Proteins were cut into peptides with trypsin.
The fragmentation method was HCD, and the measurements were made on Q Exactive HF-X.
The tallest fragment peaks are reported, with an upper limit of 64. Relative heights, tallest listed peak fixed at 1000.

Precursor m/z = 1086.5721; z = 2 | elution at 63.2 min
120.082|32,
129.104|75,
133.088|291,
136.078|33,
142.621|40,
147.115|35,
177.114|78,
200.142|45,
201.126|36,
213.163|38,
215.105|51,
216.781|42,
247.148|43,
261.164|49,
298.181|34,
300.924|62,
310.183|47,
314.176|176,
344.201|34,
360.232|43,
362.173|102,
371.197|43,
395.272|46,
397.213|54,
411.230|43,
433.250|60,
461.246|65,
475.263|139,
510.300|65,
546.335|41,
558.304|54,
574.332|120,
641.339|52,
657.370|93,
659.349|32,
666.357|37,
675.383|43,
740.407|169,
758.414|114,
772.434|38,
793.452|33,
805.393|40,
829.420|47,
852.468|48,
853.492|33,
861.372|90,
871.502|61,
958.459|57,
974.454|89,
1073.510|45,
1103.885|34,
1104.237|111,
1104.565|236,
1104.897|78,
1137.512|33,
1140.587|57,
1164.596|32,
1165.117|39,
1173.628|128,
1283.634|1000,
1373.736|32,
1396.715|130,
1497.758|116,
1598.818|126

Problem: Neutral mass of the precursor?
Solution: A neutral mass of 2171.130 Da follows from (m/z − 1.00728) × 2.

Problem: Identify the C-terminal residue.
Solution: Lysine, K.

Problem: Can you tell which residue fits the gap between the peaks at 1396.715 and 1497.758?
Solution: The gap is 101.043, which matches threonine (T), residue mass 101.048.

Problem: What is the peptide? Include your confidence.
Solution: VDVFLTTIPLDEYNEIYK 99%

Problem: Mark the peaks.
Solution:
120.082: immonium F
129.104: y1-18
136.078: immonium Y
147.115: y1
215.105: b2
247.148: int(VF)
261.164: int(FL)
310.183: y2
314.176: b3
360.232: int(VFL)
433.250: a4
461.246: b4
475.263: int(DVFL)
546.335: a5
574.332: b5
657.370: b6-18
666.357: y5
675.383: b6
758.414: b7-18
829.420: y6
871.502: b8-18
958.459: y7
1283.634: y10
1396.715: y11
1497.758: y12
1598.818: y13

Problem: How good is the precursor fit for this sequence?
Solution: Calculation gives m/z 1086.5592, hence an error of +11.9 ppm.